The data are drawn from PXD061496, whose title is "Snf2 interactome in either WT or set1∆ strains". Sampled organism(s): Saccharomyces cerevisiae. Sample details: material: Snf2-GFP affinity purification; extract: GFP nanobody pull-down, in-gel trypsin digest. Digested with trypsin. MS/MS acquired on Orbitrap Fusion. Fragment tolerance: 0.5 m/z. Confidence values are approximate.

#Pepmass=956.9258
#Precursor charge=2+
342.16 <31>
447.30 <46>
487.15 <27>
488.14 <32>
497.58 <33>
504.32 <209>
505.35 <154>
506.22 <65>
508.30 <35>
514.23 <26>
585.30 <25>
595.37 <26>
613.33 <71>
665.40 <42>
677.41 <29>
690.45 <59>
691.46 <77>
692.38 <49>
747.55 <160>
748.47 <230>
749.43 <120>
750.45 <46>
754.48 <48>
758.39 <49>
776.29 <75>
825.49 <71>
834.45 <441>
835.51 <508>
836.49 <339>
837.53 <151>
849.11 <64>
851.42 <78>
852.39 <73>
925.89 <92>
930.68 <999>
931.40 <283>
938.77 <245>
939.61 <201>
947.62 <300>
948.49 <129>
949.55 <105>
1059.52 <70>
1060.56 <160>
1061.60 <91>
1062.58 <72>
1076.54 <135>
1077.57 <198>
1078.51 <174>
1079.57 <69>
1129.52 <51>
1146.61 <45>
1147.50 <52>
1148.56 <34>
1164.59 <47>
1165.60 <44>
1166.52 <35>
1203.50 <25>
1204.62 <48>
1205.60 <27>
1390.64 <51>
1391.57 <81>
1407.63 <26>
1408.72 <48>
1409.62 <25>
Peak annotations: 1407.63: y12+, 1077.57: b9+, 1164.59: b10+ +S, 1390.64: y12-NH3+, 747.55: b6-NH3+, 931.40: b8-H2O+, 1059.52: b9-H2O+, 1060.56: b9-NH3+, 1146.61: b10-H2O+, 1147.50: b10-NH3+, 947.62: prec-H2O++, 1061.60: b9-NH3+ 13C, 1148.56: b10-NH3+ 13C
Suggested sequence: KEM[Oxidation]TEEKGQSE[Carbamidomethyl]ETADK [0.15]; KEM[Oxidation]TEEKGQSEE[Carbamidomethyl]TADK [0.15]; KEM[Oxidation]TEEKGQSEETAD[Carbamidomethyl]K [0.10]